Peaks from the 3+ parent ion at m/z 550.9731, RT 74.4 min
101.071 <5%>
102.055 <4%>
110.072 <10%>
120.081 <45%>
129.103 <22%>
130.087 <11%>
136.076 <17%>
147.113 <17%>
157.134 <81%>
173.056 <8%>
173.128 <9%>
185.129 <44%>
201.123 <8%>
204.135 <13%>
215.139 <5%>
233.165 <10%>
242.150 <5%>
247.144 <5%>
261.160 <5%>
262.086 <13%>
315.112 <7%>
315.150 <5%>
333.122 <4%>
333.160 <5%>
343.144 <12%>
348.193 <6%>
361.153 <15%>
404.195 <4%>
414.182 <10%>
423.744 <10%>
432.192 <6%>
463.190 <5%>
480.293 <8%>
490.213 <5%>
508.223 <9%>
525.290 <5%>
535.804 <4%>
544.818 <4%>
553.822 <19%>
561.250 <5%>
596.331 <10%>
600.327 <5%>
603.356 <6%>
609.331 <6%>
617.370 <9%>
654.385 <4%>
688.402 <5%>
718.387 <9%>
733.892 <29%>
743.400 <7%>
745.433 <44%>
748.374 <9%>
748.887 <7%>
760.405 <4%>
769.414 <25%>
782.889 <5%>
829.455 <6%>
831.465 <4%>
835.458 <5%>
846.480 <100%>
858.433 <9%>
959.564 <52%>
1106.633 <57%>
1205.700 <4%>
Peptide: LAGCTVFITGASRGIGK (0.99)
PTMs: none; Chemical formula: C72H123N21O21S; Observed mass: 1649.897 Da; Stretches of unproven order: C4-T5, G10-A11, S12-I15
Matched peaks:
  120.081 imm F
  129.103 y1-H2O+
  130.087 y1-NH3+
  147.113 y1+
  157.134 a2+
  173.128 int(TV-CO)
  185.129 b2+
  201.123 int(TV)
  204.135 y2+
  215.139 int(IT)
  233.165 int(FI-CO)
  242.150 b3+
  247.144 int(VF)
  261.160 int(FI)
  262.086 int(GCT)
  333.122 int(AGCT)
  348.193 int(TVF)
  361.153 int(GCTV)
  423.744 y9++
  544.818 y11-H2O++
  553.822 y11++
  603.356 y12++
  617.370 y6+
  733.892 y15++
  745.433 y8+
  760.405 y16-H2O++
  769.414 y16++
  829.455 y9-NH3+
  846.480 y9+
  959.564 y10+
  1106.633 y11+
  1205.700 y12+

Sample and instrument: The specimen is from Mus musculus. Sample conditions: strain: C57BL/10J; extract: SDS lysate, MED FASP LysC and trypsin digest. The proteins were cleaved with trypsin. The peptide ions were fragmented by HCD; the mass spectrometer was Q Exactive HF.